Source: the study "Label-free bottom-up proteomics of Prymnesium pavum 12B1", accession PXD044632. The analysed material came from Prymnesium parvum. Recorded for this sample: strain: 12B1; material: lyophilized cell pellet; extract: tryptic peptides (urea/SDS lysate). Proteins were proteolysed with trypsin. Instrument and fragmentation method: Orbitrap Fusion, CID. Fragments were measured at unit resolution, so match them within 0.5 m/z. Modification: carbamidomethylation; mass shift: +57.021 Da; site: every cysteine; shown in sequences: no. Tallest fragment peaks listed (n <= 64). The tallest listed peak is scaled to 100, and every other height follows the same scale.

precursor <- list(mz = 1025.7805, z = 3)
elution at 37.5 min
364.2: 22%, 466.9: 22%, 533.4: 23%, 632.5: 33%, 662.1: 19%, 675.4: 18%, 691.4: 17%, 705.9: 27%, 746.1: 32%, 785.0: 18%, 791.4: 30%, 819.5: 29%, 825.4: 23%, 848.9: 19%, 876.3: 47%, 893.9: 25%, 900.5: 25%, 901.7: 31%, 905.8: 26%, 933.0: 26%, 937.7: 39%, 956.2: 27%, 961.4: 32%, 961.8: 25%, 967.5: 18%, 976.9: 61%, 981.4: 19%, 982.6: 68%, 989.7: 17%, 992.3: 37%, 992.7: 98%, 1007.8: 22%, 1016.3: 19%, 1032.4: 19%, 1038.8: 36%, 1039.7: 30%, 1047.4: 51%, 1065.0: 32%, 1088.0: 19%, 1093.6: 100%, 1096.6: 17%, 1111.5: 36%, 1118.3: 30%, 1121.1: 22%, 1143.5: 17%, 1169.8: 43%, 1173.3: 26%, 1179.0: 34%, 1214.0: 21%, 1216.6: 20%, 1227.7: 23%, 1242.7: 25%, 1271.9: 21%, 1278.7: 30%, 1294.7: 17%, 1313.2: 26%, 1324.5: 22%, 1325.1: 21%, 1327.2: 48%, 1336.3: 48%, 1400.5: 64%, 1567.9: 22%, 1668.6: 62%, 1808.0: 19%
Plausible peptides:
  KQPDAAGGEGAGGVEGGEETGQTSGEGEGAETR (confidence 0.99)
Mass error: -3.3 ppm
Matched intensity: 41%
Cleavages seen: 15 of 32
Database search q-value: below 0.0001
Species: Prymnesium parvum
Order taken from the database: K1-E9, G10-A11, V14-E15, G21-Q22, S24-E26, G27-E28, G29-A30, T32-R33
Peaks accounted for:
533.4: y5
992.7: y10
1093.6: y11
1278.7: y13
819.5: y16²⁺
876.3: y18²⁺
1047.4: y22²⁺
1111.5: y24²⁺
982.6: b11
1096.6: b13
1324.5: b15
691.4: b16²⁺
1567.9: b18
848.9: b19²⁺
992.3: b22²⁺
1179.0: b26²⁺
1336.3: b30²⁺
1400.5: b31²⁺
1327.2: b30-H2O²⁺